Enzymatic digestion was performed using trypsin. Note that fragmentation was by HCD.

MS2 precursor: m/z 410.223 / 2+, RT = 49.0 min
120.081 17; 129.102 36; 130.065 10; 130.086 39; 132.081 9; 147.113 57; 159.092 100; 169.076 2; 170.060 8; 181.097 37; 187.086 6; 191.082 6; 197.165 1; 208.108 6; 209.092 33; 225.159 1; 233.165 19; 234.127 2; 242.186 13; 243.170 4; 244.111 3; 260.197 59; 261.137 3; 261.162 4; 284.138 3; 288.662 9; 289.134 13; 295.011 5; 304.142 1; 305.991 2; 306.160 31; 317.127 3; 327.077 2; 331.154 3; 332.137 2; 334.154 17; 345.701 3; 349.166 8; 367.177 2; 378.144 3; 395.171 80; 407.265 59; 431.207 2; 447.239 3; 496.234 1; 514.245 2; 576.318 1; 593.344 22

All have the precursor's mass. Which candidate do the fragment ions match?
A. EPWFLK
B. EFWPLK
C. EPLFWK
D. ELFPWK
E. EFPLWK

EPWFLK, candidate A.

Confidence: 99%
Peak identities: 147.113 (y1), 260.197 (y2), 407.265 (y3), 593.344 (y4), 345.701 (y5++), 129.102 (y1-H2O), 130.086 (y1-NH3), 242.186 (y2-H2O), 243.170 (y2-NH3), 576.318 (y4-NH3), 288.662 (y4-NH3++), 209.092 (b2-H2O), 395.171 (b3-H2O), 233.165 (internal FL-CO), 261.162 (internal FL), 284.138 (internal PW), 306.160 (internal WF-CO), 334.154 (internal WF), 431.207 (internal PWF), 447.239 (internal WFL), 120.081 (Imm-F), 159.092 (Imm-W)